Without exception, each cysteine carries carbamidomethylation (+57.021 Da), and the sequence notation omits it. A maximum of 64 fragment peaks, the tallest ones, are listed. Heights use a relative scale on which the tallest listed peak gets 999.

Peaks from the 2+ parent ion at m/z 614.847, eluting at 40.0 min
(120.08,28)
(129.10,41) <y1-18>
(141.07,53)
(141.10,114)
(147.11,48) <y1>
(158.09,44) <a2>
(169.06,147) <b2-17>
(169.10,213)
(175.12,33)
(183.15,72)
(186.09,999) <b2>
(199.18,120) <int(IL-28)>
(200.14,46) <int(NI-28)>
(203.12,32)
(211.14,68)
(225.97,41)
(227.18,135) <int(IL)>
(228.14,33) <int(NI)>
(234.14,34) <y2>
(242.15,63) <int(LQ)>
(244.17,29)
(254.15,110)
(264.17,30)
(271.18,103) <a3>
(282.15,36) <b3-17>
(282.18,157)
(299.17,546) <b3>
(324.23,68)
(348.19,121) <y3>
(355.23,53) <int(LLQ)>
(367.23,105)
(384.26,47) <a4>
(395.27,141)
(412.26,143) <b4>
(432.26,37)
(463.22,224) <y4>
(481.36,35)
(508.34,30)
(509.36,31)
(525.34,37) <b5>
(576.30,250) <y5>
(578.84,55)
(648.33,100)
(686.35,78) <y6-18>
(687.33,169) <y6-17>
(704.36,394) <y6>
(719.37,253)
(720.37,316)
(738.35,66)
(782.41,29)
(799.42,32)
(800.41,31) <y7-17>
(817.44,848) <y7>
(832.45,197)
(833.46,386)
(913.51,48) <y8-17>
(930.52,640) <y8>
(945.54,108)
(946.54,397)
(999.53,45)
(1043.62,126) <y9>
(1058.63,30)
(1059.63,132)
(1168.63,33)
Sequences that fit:
1. ANILLQIDNSK: 99%
Chemical formula: C53H93N15O18; Explained intensity: 61%; Bonds covered: 9 of 10; Neutral mass: 1227.679 Da; Specificity: one end was not made by the enzyme; Residues the ladder does not order: A1-N2

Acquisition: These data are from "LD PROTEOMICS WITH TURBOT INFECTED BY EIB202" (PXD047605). Taxon: Scophthalmus maximus. The sample: material: liver lipid droplets; time: 48 hours post-injection; treatment: PBS injection (control). Digested with trypsin. Which instrument and fragmentation? Q Exactive HF and HCD.